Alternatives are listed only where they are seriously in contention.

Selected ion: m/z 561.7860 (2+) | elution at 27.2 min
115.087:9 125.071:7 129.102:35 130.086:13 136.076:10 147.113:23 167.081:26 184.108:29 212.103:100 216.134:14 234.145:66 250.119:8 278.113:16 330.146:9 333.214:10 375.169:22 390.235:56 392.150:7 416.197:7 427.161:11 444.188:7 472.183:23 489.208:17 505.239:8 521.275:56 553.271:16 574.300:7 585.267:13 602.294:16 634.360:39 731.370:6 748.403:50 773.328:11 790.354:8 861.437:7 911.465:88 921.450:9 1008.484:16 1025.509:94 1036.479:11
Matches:
  PNYNLMGVSK (confidence 99%)
PTMs: none
Molecular formula: C49H79N13O15S
Explained intensity: 90%
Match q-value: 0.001
From protein: Enoyl-[acyl-carrier-protein] reductase [NADH] (Amuc_1642, B2UM18)
Protein positions: 157-166
Taxon: Akkermansia muciniphila
Observed mass: 1121.557 Da
Specificity: one end was not made by the enzyme
Residues the ladder does not order: none
Ions assigned: 129.102 -> y1-H2O | 130.086 -> y1-NH3 | 136.076 -> imm. Y | 147.113 -> y1 | 184.108 -> a2 | 212.103 -> b2 | 216.134 -> y2-H2O | 234.145 -> y2 | 250.119 -> int. NY-CO | 278.113 -> int. NY | 333.214 -> y3 | 375.169 -> b3 | 390.235 -> y4 | 416.197 -> int. NLMG | 472.183 -> b4-NH3 | 489.208 -> b4 | 505.239 -> int. NYNL | 521.275 -> y5 | 553.271 -> prec-NH3²⁺ | 574.300 -> a5 | 585.267 -> b5-NH3 | 602.294 -> b5 | 634.360 -> y6 | 731.370 -> y7-NH3 | 748.403 -> y7 | 773.328 -> b7-NH3 | 790.354 -> b7 | 911.465 -> y8 | 1008.484 -> y9-NH3 | 1025.509 -> y9

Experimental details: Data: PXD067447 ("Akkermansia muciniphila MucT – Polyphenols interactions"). Taxon: Akkermansia muciniphila ATCC BAA-835. Sample conditions: strain: MucT (ATCC BAA-835); material: cells; medium: basal medium; treatment: vehicle control; time: 12 h. Enzyme used for proteolysis: trypsin. Peptides were fragmented with HCD and the spectra were recorded on Orbitrap Exploris 480.